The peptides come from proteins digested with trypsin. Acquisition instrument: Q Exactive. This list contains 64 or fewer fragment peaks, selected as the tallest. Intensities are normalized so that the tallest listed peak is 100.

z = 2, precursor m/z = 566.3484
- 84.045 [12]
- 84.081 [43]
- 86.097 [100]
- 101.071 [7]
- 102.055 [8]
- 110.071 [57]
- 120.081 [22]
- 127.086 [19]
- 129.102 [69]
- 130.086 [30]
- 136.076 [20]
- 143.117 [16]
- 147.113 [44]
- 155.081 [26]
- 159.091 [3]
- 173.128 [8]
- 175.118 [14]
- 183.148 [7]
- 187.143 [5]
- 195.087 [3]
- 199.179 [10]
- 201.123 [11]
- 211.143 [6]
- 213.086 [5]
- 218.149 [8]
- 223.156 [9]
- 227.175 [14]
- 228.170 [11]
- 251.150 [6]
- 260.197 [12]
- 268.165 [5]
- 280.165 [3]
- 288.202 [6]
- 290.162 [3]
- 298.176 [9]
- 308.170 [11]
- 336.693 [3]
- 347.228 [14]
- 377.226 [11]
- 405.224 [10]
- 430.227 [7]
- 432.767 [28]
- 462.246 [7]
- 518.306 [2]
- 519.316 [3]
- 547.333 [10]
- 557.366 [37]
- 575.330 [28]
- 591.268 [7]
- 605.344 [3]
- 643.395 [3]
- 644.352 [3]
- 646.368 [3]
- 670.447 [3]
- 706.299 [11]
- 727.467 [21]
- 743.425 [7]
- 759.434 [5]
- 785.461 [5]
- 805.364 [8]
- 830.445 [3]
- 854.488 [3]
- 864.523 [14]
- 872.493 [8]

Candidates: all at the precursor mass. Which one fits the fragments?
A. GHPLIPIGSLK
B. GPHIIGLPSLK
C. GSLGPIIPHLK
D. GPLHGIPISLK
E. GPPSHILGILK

The answer is D. b and y ions with a match: 9 for A, 11 for B, 3 for C, 16 for D and 4 for E.

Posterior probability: 0.99
Peak identities: 147.113 (y1), 260.197 (y2), 347.228 (y3), 557.366 (y5), 670.447 (y6), 727.467 (y7), 864.523 (y8), 432.767 (y8^2+), 155.081 (b2), 268.165 (b3), 405.224 (b4), 462.246 (b5), 575.330 (b6), 336.693 (b7^2+), 785.461 (b8), 872.493 (b9), 129.102 (y1-H2O), 130.086 (y1-NH3), 854.488 (b9-H2O), 127.086 (a2), 377.226 (a4), 547.333 (a6), 173.128 (int. IS-CO), 183.148 (int. PL-CO), 195.087 (int. HG), 201.123 (int. IS), 211.143 (int. PL), 223.156 (int. LH-CO), 251.150 (int. LH), 280.165 (int. PIS-H2O), 298.176 (int. PIS), 308.170 (int. LHG), 518.306 (int. PLHGI), 84.081 (Imm-K-NH3), 86.097 (Imm-L/I), 110.071 (Imm-H)